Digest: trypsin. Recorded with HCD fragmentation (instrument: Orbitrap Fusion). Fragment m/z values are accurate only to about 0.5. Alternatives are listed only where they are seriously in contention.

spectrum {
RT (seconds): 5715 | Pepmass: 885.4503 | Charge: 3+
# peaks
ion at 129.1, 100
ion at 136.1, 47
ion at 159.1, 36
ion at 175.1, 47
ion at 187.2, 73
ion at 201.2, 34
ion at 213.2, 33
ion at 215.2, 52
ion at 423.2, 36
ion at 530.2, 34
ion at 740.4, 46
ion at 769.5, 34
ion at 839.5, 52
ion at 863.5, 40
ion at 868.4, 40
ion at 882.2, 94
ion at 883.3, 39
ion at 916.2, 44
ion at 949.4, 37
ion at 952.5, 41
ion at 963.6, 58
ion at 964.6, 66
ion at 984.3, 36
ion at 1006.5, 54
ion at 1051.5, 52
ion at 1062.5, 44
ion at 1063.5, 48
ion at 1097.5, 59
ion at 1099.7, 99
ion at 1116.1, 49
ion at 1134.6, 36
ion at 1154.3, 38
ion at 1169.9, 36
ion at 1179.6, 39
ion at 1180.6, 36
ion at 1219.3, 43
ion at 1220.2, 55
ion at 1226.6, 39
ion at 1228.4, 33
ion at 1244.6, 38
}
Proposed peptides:
- KFFPGYVLVQMVM[Oxidation]NDASWHLVR isolated at M+1: likely
- KFFPGYVLVQ[Deamidated]M[Oxidation]VMNDASWHLVR: unlikely
Precursor neutral mass: 2653.329 Da (M+1 peak)
Ion assignments (best match): 1097.5 is y9; 839.5 is b7; 1051.5 is b9; 1116.1 is y19 2+; 175.1 is y1; 136.1 is Y immonium; 740.4 is b6; 952.5 is b8; 868.4 is y7; 1179.6 is b10; 1244.6 is y10; 159.1 is W immonium; 423.2 is b3; 1180.6 is b10 isotope